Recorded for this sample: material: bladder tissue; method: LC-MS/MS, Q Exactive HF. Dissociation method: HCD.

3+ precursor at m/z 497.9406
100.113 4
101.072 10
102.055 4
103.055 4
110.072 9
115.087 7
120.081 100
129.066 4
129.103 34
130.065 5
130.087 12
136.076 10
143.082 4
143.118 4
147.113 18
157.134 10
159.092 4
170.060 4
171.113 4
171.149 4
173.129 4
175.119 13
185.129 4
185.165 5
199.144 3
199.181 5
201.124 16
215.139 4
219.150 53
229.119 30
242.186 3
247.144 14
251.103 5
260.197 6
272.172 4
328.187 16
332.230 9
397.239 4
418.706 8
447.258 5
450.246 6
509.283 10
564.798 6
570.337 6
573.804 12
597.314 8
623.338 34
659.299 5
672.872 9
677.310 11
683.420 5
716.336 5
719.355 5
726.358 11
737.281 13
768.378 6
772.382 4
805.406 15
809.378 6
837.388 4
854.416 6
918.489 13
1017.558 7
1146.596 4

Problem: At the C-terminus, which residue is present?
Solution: Lysine [K].

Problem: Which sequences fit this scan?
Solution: FVVEVIKN(deam)DDGKK - high

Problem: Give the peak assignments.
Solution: {"imm. E": 102.06, "imm. F": 120.08, "y(1)-H2O": 129.10, "y(1)-NH3": 130.09, "y(1)": 147.11, "internal VV-CO": 171.15, "internal VV": 199.14, "internal VE-CO": 201.12, "a(2)": 219.15, "internal VE": 229.12, "internal IK": 242.19, "b(2)": 247.14, "internal VVE": 328.19, "y(3)": 332.23, "y(4)": 447.26, "y(9)(2+)": 509.28, "y(10)-H2O(2+)": 564.80, "y(10)(2+)": 573.80, "y(11)(2+)": 623.34, "y(6)-H2O": 659.30, "y(12)(2+)": 672.87, "y(6)": 677.31, "y(7)": 805.41, "y(8)": 918.49, "y(9)": 1017.56, "y(10)": 1146.60}

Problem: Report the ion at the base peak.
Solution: You are looking at imm. F at m/z 120.081, which corresponds to the immonium ion of phenylalanine.

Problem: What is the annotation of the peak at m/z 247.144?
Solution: The identity of the m/z 247.144 peak is b(2): the first 2 residues (FV), charge 1+.

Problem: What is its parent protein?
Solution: Complement component 1 Q subcomponent-binding protein, mitochondrial (C1QBP, Q07021), residues 168 to 180.